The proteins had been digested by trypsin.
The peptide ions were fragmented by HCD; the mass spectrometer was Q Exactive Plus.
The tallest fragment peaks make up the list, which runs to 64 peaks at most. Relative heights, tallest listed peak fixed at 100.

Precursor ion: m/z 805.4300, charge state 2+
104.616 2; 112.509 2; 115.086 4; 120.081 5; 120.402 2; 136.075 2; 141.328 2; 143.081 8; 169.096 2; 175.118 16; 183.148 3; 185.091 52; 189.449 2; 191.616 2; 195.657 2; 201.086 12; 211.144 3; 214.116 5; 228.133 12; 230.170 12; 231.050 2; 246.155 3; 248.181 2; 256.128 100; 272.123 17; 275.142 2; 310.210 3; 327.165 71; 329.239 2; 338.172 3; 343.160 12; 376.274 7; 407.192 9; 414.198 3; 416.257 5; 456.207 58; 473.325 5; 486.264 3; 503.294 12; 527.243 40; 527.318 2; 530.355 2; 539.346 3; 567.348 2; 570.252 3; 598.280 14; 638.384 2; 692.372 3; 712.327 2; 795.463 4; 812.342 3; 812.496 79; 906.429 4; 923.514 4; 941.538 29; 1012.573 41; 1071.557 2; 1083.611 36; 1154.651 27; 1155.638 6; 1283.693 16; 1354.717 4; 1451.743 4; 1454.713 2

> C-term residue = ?
Residue: arginine (R).

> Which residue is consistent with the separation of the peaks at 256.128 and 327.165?
Difference 71.037, in line with alanine (A) (residue mass 71.037).

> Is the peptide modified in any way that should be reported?
Yes, the peptide is modified: acetylation on the N-terminus.

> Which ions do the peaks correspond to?
115.086 [internal AA-CO] | 143.081 [internal AA] | 175.118 [y1] | 183.148 [internal PL-CO] | 185.091 [b2] | 201.086 [internal AE] | 211.144 [internal PL] | 214.116 [internal AAA] | 228.133 [a3] | 246.155 [y2] | 256.128 [b3] | 272.123 [internal AAE] | 310.210 [internal PLV] | 327.165 [b4] | 343.160 [internal AAAE] | 416.257 [y4] | 456.207 [b5] | 486.264 [y5-NH3] | 503.294 [y5] | 527.243 [b6] | 567.348 [internal PLVSGL] | 598.280 [b7] | 795.463 [y8-NH3] | 812.496 [y8] | 941.538 [y9] | 1012.573 [y10] | 1083.611 [y11] | 1154.651 [y12] | 1283.693 [y13] | 1354.717 [y14]

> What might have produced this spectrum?
[+42.0106]-AAAAEAAAEPLVSGLAR
Confidence in the match: 0.99
Other candidates: n/a

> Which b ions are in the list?
b2, b3, b4, b5, b6 and b7.

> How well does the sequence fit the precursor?
The theoretical value, m/z 805.4308, yields a relative error of -1.0 ppm.